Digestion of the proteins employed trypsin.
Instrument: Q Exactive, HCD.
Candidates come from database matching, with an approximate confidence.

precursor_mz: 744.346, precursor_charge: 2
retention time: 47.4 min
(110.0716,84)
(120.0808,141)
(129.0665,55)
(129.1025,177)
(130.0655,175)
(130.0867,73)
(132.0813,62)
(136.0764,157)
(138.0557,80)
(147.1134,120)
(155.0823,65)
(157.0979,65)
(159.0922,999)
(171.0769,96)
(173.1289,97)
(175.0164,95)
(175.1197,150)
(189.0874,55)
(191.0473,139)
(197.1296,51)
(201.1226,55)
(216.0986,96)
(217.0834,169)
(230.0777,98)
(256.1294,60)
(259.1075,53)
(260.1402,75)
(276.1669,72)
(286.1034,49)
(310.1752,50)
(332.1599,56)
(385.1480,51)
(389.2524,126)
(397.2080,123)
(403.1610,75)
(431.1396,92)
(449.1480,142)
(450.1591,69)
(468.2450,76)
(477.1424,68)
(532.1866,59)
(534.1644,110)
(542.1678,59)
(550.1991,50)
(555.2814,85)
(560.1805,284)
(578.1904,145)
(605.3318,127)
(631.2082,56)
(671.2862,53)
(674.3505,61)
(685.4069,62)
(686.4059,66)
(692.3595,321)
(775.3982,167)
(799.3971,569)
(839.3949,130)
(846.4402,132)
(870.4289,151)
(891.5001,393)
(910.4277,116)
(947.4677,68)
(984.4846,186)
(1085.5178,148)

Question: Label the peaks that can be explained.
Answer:
imm(F) 120.0808
y1-H2O 129.1025
y1-NH3 130.0867
imm(Y) 136.0764
y1 147.1134
imm(W) 159.0922
a2 189.0874
internal-TN 216.0986
b2 217.0834
y2 310.1752
internal-PFS 332.1599
b3-H2O 385.1480
y3 397.2080
b3 403.1610
y4 468.2450
y5 555.2814
b6-H2O 671.2862
y7 799.3971
y8 870.4289
y9 984.4846
y10 1085.5178

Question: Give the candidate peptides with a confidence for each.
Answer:
  TDWTNAPFSASYK [confident]